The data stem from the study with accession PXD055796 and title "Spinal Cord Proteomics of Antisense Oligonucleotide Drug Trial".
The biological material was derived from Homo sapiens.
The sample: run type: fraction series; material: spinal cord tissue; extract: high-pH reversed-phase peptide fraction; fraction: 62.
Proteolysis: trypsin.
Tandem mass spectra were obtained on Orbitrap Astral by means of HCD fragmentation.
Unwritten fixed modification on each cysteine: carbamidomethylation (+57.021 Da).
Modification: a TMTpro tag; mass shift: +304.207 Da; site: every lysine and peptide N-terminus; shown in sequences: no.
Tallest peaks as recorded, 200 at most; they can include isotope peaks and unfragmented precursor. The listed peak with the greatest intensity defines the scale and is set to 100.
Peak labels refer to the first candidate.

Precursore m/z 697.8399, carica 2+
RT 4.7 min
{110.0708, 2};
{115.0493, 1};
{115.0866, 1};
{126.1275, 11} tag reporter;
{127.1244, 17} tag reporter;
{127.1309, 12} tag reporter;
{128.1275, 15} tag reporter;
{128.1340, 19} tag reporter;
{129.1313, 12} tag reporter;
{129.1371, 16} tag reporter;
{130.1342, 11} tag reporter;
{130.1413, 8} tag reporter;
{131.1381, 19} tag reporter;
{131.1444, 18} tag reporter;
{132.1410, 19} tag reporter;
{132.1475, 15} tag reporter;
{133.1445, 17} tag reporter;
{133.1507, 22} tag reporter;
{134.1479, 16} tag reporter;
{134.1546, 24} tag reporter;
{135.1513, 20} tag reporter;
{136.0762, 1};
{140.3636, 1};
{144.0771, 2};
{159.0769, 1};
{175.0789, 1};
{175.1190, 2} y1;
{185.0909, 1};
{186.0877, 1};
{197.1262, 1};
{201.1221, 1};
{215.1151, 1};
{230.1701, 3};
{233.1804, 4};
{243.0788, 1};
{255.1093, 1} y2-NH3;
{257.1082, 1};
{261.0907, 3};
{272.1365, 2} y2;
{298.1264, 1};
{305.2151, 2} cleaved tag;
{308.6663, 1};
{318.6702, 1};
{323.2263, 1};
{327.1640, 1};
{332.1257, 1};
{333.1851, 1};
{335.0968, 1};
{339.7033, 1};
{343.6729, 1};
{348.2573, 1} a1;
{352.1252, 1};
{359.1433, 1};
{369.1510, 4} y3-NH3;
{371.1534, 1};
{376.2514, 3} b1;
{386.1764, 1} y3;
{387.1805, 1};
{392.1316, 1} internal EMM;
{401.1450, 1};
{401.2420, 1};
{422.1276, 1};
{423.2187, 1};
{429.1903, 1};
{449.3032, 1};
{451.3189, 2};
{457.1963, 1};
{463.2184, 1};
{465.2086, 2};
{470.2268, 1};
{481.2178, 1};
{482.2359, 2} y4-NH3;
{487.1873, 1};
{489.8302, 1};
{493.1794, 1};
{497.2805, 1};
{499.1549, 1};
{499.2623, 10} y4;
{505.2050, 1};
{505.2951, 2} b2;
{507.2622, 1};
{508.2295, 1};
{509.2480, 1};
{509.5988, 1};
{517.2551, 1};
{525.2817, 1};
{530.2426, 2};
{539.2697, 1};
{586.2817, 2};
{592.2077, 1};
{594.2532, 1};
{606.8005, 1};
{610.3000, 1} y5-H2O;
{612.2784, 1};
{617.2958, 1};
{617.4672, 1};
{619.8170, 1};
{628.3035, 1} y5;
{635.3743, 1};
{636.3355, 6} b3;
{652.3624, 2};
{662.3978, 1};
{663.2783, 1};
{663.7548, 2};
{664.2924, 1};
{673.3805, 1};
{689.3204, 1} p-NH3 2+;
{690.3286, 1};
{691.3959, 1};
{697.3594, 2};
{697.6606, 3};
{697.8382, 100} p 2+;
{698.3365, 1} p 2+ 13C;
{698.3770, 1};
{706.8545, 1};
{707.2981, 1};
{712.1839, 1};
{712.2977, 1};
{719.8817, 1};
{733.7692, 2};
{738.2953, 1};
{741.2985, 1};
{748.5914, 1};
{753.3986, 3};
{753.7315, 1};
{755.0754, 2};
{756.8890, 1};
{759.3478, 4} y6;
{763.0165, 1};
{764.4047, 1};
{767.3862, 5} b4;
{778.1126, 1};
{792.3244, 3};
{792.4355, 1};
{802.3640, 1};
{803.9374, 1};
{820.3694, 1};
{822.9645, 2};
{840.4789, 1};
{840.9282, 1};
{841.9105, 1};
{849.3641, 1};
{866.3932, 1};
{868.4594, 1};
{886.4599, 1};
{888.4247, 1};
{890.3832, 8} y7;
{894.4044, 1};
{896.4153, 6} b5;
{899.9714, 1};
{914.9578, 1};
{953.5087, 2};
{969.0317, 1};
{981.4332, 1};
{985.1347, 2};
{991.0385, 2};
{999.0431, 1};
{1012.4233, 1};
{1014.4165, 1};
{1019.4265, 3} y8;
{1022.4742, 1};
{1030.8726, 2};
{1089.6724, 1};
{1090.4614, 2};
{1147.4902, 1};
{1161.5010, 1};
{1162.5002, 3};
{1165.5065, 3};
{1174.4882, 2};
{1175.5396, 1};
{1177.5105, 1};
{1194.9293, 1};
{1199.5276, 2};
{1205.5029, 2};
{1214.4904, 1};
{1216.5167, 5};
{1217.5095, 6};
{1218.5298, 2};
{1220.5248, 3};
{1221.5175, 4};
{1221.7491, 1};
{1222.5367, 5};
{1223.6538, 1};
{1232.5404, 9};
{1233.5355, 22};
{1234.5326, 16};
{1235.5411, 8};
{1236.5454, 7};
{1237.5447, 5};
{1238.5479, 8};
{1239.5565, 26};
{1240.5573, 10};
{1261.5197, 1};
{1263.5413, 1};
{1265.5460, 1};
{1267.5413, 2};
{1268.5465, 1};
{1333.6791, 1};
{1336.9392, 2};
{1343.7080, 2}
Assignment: AEMMELND[Dehydrated]R
How sure: 90%
Mods: dehydration on D8
Calculated monoisotopic mass: 1393.6655 Da
Error: -0.2 ppm
Matched intensity: 60%
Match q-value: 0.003
Protein: Glial fibrillary acidic protein (GFAP, P14136)
Protein's organism: Homo sapiens
Order not shown by the fragments: none